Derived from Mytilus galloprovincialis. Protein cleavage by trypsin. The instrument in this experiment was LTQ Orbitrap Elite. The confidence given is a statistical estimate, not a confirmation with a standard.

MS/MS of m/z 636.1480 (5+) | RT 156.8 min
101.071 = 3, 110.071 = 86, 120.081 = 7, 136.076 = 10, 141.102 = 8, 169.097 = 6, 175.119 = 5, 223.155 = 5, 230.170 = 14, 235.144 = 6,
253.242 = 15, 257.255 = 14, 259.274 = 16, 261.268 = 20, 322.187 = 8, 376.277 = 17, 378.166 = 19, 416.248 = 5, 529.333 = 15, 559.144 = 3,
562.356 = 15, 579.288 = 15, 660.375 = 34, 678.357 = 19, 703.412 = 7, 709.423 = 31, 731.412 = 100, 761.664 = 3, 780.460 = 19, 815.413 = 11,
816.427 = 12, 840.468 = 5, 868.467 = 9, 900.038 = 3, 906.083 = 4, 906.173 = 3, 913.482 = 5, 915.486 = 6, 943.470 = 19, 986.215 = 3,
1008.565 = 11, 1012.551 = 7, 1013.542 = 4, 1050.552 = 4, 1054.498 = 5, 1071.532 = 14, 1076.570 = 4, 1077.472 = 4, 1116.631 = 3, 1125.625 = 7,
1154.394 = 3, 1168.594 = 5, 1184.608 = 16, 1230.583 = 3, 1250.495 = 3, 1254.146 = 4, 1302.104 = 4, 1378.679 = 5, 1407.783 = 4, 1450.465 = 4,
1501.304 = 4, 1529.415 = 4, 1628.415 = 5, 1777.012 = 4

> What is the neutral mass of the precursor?
First m/z − 1.00728, then × 5: 3175.704 Da.

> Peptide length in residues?
Number of residues: 22.

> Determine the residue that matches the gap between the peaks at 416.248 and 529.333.
The gap equals 113.085 and corresponds to leucine or isoleucine (L/I), which has a residue mass of 113.084.

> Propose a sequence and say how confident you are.
  (+229.16)-WIMAHLPAEEK(+229.16)EVIQQHVQEFR (0.99)

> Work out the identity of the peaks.
101.071 [Q immonium] | 110.071 [H immonium] | 120.081 [F immonium] | 141.102 [internal-PA-CO] | 169.097 [internal-PA] | 175.119 [y1] | 230.170 [intact tag] | 322.187 [y2] | 416.248 [b1] | 529.333 [b2] | 579.288 [y4] | 660.375 [b3] | 678.357 [y5] | 703.412 [a4] | 731.412 [b4] | 815.413 [y6] | 840.468 [a5] | 868.467 [b5] | 913.482 [internal-PAEEK(+229.16)E] | 943.470 [y7] | 1054.498 [y8-NH3] | 1071.532 [y8] | 1184.608 [y9]

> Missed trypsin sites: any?
It contains 1, located after K11.

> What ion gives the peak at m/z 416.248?
The peak at m/z 416.248 is b1: the first residue (W), charge 1+.

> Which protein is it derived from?
Catenin alpha-like (AM593_09230, A0A3L5TRQ9), residues 455 to 476.

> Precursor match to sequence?
Calculation gives m/z 636.1474, hence an error of +0.9 ppm.